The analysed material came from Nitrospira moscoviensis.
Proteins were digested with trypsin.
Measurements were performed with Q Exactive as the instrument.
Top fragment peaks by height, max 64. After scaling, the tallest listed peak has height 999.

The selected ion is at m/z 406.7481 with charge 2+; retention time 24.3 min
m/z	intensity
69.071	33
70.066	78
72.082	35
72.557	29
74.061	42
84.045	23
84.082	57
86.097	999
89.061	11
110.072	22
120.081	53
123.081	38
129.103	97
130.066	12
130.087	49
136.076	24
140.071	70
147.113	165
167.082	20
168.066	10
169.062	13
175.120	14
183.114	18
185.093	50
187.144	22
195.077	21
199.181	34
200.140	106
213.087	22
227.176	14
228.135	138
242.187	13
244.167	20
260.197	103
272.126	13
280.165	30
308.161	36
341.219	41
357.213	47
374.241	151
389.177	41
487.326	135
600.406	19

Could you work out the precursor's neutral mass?
811.482 Da; that is (m/z − 1.00728) times 2.

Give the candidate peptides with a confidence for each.
(pyro)-QTIINIK
Match confidence: 0.99

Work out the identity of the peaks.
74.061 [imm. T]; 84.045 [a1+]; 84.082 [imm. K-NH3]; 86.097 [imm. L/I]; 129.103 [y1-H2O+]; 130.087 [y1-NH3+]; 147.113 [y1+]; 185.093 [a2+]; 195.077 [b2-H2O+]; 199.181 [int II-CO]; 200.140 [int IN-CO]; 213.087 [b2+]; 227.176 [int II]; 228.135 [int IN]; 242.187 [y2-H2O+]; 244.167 [y4++]; 260.197 [y2+]; 308.161 [b3-H2O+]; 341.219 [int IIN]; 357.213 [y3-NH3+]; 374.241 [y3+]; 487.326 [y4+]; 600.406 [y5+]

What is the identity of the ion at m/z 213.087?
What appears at m/z 213.087 is b2+, namely the first 2 residues (QT), charge 1+.

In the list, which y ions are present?
y1, y2, y3, y4 and y5.